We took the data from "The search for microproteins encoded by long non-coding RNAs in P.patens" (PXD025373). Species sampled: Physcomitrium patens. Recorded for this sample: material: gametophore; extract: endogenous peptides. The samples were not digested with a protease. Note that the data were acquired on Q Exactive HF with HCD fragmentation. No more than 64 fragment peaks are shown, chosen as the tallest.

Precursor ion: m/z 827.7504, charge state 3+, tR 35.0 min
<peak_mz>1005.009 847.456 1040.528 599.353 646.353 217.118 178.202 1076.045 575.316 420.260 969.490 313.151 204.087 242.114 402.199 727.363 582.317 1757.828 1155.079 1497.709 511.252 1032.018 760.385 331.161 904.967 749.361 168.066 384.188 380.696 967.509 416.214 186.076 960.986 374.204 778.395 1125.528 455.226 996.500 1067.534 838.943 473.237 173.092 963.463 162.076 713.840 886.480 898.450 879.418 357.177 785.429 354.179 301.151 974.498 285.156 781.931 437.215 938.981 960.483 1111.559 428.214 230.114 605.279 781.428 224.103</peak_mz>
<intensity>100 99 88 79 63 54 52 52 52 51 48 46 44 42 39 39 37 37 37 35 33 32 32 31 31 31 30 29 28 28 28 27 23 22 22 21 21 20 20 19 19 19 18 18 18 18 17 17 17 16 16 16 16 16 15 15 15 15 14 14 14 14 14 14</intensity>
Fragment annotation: b2 = 173.092 | int SAA = 230.114 | b3-H2O = 242.114 | int AAAA = 285.156 | int SAAA = 301.151 | b4-H2O = 313.151 | b4 = 331.161 | y3-NH3 = 357.177 | y3 = 374.204 | b5-H2O = 384.188 | b5 = 402.199 | b6-H2O = 455.226 | b6 = 473.237 | y5 = 599.353 | y6 = 785.429 | y15-NH3++ = 838.943 | y15++ = 847.456 | y7 = 886.480 | y16++ = 904.967 | y17-H2O++ = 960.483 | y17-NH3++ = 960.986 | y17++ = 969.490 | y18-NH3++ = 996.500 | y18++ = 1005.009 | y19-NH3++ = 1032.018 | y19++ = 1040.528 | y20-NH3++ = 1067.534 | y20++ = 1076.045 | y21++ = 1111.559 | y22++ = 1155.079
Rank 1: ATSAAAAEDPTSSKAHVTWPKQLN [99%]
Modified residues: none
Formula: C107H169N31O37
Backbone bonds with an ion: 12 of 23
Source protein: Serine hydroxymethyltransferase (LOC112289599, A0A2K1L9Z2)
Protein's organism: Physcomitrium patens